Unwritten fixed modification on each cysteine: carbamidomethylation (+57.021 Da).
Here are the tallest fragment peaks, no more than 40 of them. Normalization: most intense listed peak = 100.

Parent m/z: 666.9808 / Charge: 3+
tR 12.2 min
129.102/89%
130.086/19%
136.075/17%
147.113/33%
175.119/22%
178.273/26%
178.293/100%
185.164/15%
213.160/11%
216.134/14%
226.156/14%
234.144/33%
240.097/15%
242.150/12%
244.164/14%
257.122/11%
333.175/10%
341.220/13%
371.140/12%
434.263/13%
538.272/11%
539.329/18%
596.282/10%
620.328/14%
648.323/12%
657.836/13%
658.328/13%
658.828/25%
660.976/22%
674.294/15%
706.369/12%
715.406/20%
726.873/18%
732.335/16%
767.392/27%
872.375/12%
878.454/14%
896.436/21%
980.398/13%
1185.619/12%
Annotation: y1 147.11, y2 234.14, y4 434.26, y6 620.33, y7 767.39, y8 896.44, b2 257.12, y1-H2O 129.10, y1-NH3 130.09, y2-H2O 216.13, b2-NH3 240.10, b3-NH3 371.14, p-H2O^3 660.98
Proposed sequence: QQMCPKDSKEFADSISK
Certainty: 0.90
Mods: only the fixed ones; Molecular formula: C83H135N23O30S2; Precursor error: +1.0 ppm; Backbone bonds with an ion: 7 of 16; Precursor neutral mass: 1997.921 Da; Order not shown by the fragments: M3-K9, A12-D13, S14-I15

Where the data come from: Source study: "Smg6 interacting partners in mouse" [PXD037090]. Sample: Mus musculus. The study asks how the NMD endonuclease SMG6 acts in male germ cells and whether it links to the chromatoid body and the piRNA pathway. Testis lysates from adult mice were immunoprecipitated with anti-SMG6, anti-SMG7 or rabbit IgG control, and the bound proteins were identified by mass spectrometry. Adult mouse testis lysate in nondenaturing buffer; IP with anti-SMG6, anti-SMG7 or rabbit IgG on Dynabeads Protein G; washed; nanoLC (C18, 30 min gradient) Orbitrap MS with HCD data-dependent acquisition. Experimental condition: material: chromatoid body from testis; genotype: control (Smg6 floxed, Ngn3-Cre negative); extract: DDX4 immunoprecipitation (chromatoid body isolation). Digestion was done with trypsin. Data were collected with HCD fragmentation on LTQ Orbitrap Elite.